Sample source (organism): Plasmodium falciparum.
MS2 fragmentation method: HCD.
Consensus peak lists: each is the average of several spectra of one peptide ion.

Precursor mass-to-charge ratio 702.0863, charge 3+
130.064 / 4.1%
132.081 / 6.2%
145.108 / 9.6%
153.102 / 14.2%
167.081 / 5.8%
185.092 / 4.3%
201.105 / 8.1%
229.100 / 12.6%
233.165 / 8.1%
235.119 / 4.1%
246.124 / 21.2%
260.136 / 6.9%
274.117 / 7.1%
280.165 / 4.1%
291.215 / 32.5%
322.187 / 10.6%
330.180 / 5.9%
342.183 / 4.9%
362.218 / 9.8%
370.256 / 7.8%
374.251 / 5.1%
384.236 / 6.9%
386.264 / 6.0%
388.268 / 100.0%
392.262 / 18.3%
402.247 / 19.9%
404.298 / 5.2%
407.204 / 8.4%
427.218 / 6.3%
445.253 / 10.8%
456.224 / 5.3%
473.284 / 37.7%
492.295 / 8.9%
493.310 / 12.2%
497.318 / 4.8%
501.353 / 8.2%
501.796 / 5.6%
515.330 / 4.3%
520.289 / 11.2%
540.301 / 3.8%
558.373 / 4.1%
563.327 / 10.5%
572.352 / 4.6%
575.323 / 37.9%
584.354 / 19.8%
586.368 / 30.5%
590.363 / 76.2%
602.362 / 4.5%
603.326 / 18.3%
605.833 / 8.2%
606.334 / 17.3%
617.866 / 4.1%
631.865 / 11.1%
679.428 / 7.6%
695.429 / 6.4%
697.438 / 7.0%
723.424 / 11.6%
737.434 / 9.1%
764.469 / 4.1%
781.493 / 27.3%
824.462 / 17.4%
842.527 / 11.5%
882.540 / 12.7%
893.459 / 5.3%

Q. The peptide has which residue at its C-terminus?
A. Lysine [K].

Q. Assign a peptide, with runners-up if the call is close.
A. {"[iTRAQ4plex]-SVAAIHPSLEIPMLIPK[iTRAQ4plex]": "99%"}

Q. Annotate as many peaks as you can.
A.
m/z 145.108: tag ion
m/z 167.081: PS-H2O internal
m/z 185.092: PS internal
m/z 201.105: PM-CO internal
m/z 229.100: PM internal
m/z 235.119: HP internal
m/z 291.215: y1+
m/z 322.187: AIH internal
m/z 342.183: IPM internal
m/z 362.218: b6++
m/z 370.256: y2-H2O+
m/z 374.251: a3+
m/z 384.236: b3-H2O+
m/z 388.268: y2+
m/z 402.247: b3+
m/z 427.218: PSLE internal
m/z 445.253: b8-H2O++
m/z 473.284: b4+
m/z 501.353: y3+
m/z 501.796: b9-H2O++
m/z 540.301: PSLEI internal
m/z 558.373: a5+
m/z 575.323: b10++
m/z 586.368: b5+
m/z 590.363: y9-H2O++
m/z 631.865: b11++
m/z 695.429: a6+
m/z 723.424: b6+
m/z 842.527: y6+

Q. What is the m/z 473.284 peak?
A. The ion at m/z 473.284 is b4+, corresponding to the first 4 residues (SVAA), charge 1+.